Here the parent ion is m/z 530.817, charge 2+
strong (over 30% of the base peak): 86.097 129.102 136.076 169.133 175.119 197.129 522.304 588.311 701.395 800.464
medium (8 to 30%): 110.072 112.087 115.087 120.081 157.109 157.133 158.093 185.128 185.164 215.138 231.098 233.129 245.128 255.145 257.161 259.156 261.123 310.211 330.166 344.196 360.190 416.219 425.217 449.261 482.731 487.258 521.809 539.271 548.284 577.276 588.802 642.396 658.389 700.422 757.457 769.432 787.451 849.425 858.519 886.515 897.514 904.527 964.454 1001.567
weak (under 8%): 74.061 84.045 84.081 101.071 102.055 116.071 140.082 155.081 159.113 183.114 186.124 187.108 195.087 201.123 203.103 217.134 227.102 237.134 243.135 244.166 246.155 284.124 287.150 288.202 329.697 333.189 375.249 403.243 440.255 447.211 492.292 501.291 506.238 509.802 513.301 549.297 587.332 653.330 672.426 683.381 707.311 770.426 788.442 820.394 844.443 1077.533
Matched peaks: L/I immonium = 86.097, R-NH3 immonium = 112.087, F immonium = 120.081, y1-H2O+ = 157.109, y1-NH3+ = 158.093, y1+ = 175.119, y2-NH3+ = 257.161, b2-NH3+ = 287.150, y6++ = 329.697, y3-NH3+ = 344.196, a3+ = 375.249, b3+ = 403.243, parent-H2O++ = 521.809, parent-NH3++ = 522.304, b5+ = 587.332, y6+ = 658.389, b6-NH3+ = 683.381, b6+ = 700.422, y7+ = 757.457, b7-H2O+ = 769.432, b7-NH3+ = 770.426, b7+ = 787.451, a8+ = 858.519, b8+ = 886.515, y8+ = 904.527
Proposed sequence: RFVPSLSVR (confidence 99%)
Calculated monoisotopic mass: 1059.6189 Da | Matched intensity: 38% | Organism: Frankia alni | Measured neutral mass: 1059.619 Da
Another precursor seems to contribute: LATEVLDGSKAEMAR, 3+, precursor 530.94. Ions: b2+ = 185.128, y2+ = 246.155, y4+ = 506.238, y5+ = 577.276, y8+ = 849.425, y9+ = 964.454, y10+ = 1077.533

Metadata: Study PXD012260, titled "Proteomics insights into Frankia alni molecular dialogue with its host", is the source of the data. The origin of the sample is Frankia alni ACN14a. Recorded for this sample: strain: ACN14a. Peptides were produced with trypsin as the protease. Instrument of acquisition: Q Exactive.